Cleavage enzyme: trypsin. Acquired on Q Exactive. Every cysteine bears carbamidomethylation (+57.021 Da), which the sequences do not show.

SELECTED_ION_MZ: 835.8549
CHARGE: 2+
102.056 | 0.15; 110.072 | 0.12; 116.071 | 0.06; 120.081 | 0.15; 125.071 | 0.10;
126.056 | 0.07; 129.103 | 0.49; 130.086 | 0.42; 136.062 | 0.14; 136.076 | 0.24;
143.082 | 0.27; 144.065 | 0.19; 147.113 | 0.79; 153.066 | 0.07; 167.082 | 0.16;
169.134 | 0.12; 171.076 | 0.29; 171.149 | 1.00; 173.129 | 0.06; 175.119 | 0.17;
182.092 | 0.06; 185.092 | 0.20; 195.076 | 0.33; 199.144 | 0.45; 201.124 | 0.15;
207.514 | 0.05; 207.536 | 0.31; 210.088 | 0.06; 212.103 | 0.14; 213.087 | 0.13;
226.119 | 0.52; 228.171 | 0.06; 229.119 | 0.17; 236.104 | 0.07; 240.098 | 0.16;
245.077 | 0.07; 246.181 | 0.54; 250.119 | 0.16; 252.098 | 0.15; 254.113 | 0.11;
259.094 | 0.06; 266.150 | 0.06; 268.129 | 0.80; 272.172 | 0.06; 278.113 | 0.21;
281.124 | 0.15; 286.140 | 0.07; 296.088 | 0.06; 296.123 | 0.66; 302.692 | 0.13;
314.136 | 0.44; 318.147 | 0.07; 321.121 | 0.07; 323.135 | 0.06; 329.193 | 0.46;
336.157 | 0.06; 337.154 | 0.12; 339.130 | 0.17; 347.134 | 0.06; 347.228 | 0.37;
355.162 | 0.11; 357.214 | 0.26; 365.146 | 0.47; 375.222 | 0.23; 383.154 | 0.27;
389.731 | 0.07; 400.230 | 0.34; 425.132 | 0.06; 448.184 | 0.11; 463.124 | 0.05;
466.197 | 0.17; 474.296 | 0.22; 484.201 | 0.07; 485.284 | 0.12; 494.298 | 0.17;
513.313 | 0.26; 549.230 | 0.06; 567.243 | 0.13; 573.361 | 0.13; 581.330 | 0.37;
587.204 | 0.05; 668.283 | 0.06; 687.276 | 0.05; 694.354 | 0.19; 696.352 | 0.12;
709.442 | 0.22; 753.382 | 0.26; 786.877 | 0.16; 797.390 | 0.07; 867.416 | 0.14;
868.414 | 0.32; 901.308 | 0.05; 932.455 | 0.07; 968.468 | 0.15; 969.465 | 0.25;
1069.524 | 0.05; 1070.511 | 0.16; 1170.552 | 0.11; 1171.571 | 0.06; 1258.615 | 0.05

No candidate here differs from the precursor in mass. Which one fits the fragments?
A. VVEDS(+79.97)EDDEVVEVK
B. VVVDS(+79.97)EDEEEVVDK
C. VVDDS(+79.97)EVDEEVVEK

A, which is VVEDS(+79.97)EDDEVVEVK.

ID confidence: confident, 99%
Peak identities: 102.06 (Imm-E) | 129.10 (y1-H2O) | 130.09 (y1-NH3) | 147.11 (y1) | 171.15 (a2) | 199.14 (b2) | 228.17 (y2-H2O) | 246.18 (y2) | 357.21 (y3-H2O) | 375.22 (y3) | 474.30 (y4) | 573.36 (y5) | 932.46 (y8)